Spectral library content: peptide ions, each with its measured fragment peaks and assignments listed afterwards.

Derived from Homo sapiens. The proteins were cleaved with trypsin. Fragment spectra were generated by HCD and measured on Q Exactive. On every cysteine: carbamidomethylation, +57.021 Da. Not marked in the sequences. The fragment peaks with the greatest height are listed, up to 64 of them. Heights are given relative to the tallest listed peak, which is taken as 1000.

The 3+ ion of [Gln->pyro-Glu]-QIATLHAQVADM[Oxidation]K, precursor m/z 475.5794
• mz=101.0715; h=44; label=imm Q
• mz=102.0554; h=198
• mz=110.0717; h=476; label=imm H
• mz=120.0811; h=349
• mz=123.1170; h=52
• mz=129.0658; h=243
• mz=129.1025; h=832; label=y(1)-H2O
• mz=130.0653; h=87
• mz=130.0865; h=159; label=y(1)-NH3
• mz=136.0758; h=150
• mz=145.0970; h=174
• mz=147.1127; h=265; label=y(1)
• mz=155.0820; h=45
• mz=159.0918; h=117
• mz=167.0555; h=50
• mz=169.1333; h=124
• mz=173.0915; h=131
• mz=175.1189; h=132
• mz=187.0712; h=47
• mz=187.1442; h=109
• mz=197.1285; h=1000; label=a(2)
• mz=199.1803; h=248
• mz=200.1031; h=45
• mz=209.1027; h=138
• mz=217.1303; h=92
• mz=223.1552; h=86
• mz=225.0429; h=131
• mz=225.1228; h=53; label=b(2)
• mz=226.1551; h=81
• mz=227.1751; h=104
• mz=230.1488; h=231; label=y(2)-CH4SO
• mz=234.1236; h=45
• mz=239.0952; h=232
• mz=240.1342; h=111
• mz=241.0813; h=45
• mz=251.1499; h=236
• mz=268.1657; h=53; label=a(3)
• mz=294.1489; h=424; label=y(2)
• mz=295.1028; h=106
• mz=296.1606; h=96; label=b(3)
• mz=299.0624; h=149
• mz=345.1770; h=44; label=y(3)-CH4SO
• mz=352.1964; h=86; label=int. TLH
• mz=369.1217; h=135
• mz=379.1968; h=48; label=b(4)-H2O
• mz=397.2085; h=45; label=b(4)
• mz=409.1748; h=84; label=y(3)
• mz=416.2135; h=118; label=y(4)-CH4SO
• mz=426.2201; h=204; label=y(8)-CH4SO++
• mz=458.2209; h=220; label=y(8)++
• mz=477.2565; h=99
• mz=480.2118; h=118; label=y(4)
• mz=514.7646; h=93; label=y(9)++
• mz=515.2769; h=124
• mz=516.7746; h=45
• mz=525.7861; h=197
• mz=533.2908; h=50
• mz=579.2812; h=41; label=y(5)
• mz=622.2976; h=107
• mz=708.3587; h=49
• mz=714.3751; h=160; label=y(7)-CH4SO
• mz=735.3782; h=45
• mz=778.3738; h=148; label=y(7)
• mz=953.4927; h=125
Est. probability: 0.99

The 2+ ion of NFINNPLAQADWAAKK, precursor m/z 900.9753
• mz=120.0809; h=232; label=imm F
• mz=129.1026; h=250; label=y(1)-H2O
• mz=130.0650; h=68
• mz=130.0864; h=77; label=y(1)-NH3
• mz=147.1129; h=76; label=y(1)
• mz=159.0903; h=42; label=imm W
• mz=183.1496; h=55
• mz=200.1392; h=59; label=int. AK
• mz=217.0971; h=61
• mz=228.1339; h=126; label=int. IN
• mz=229.0931; h=126; label=int. NN
• mz=234.1235; h=809; label=a(2)
• mz=257.1989; h=50; label=y(2)-H2O
• mz=260.1128; h=39
• mz=262.1185; h=1000; label=b(2)
• mz=275.2076; h=63; label=y(2)
• mz=314.1131; h=78
• mz=316.1675; h=54
• mz=342.1759; h=70; label=int. INN
• mz=346.2448; h=128; label=y(3)
• mz=358.1771; h=43; label=b(3)-NH3
• mz=375.2023; h=463; label=b(3)
• mz=396.2207; h=46; label=int. NPLA
• mz=410.2390; h=57; label=int. PLAQ
• mz=417.2812; h=125; label=y(4)
• mz=489.2441; h=61; label=b(4)
• mz=586.2604; h=43; label=b(5)-NH3
• mz=596.3033; h=54; label=int. PLAQAD
• mz=599.8278; h=159; label=y(11)++
• mz=603.3616; h=207; label=y(5)
• mz=718.3812; h=61; label=y(6)
• mz=789.4253; h=135; label=y(7)
• mz=837.3845; h=45
• mz=870.0076; h=70
• mz=892.9668; h=53
• mz=917.4863; h=76; label=y(8)
• mz=988.5120; h=215; label=y(9)
• mz=1101.5963; h=75; label=y(10)
• mz=1198.6577; h=511; label=y(11)
• mz=1312.6904; h=72; label=y(12)
• mz=1426.7488; h=281; label=y(13)
• mz=1427.7344; h=161
Est. probability: 0.99